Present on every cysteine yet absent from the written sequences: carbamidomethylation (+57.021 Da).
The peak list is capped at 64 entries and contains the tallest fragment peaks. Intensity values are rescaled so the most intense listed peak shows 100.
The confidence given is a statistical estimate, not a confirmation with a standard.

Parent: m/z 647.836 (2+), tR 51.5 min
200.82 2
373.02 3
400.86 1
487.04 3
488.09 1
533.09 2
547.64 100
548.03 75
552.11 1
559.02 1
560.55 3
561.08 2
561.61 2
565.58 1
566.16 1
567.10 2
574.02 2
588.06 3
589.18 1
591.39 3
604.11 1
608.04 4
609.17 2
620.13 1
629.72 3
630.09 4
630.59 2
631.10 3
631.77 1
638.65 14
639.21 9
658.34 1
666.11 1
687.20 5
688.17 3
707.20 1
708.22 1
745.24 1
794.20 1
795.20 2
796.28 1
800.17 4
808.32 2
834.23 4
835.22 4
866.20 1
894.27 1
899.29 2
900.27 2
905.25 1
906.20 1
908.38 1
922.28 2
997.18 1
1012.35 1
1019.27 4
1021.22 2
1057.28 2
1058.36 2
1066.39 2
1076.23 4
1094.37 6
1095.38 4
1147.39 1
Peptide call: LSPYFVTNPEK [firm]
Mods: none
Calculated mass: 1293.6605 Da
Explained intensity: 48%
Bond coverage: 7 of 10
Residues whose order the peaks leave open: L1-S2, P3-Y4, E10-K11
Marked peaks: 547.64 y9^2; 638.65 precursor-H2O^2; 1094.37 y9; 687.20 y6; 1019.27 b9; 608.04 b5; 834.23 y7; 1095.38 y9 13C; 588.06 y5; 373.02 y3; 487.04 y4; 688.17 y6 13C; 808.32 b7; 609.17 b5 13C; 589.18 y5 13C

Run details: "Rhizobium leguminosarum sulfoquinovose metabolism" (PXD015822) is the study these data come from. Derived from Rhizobium cf. leguminosarum. Whole-cell lysates in SDS buffer, acetone precipitation, urea/thiourea resuspension, TCEP reduction, chloroacetamide alkylation, overnight trypsin digestion, C18 StageTip cleanup; label-free DDA on LTQ Orbitrap Elite. Sample conditions: material: whole cell lysate; treatment: sulfoquinovose. Peptides were generated by digestion with trypsin. Instrument: LTQ Orbitrap Elite, CID. Fragment masses are of low resolution, good to about 0.5 m/z.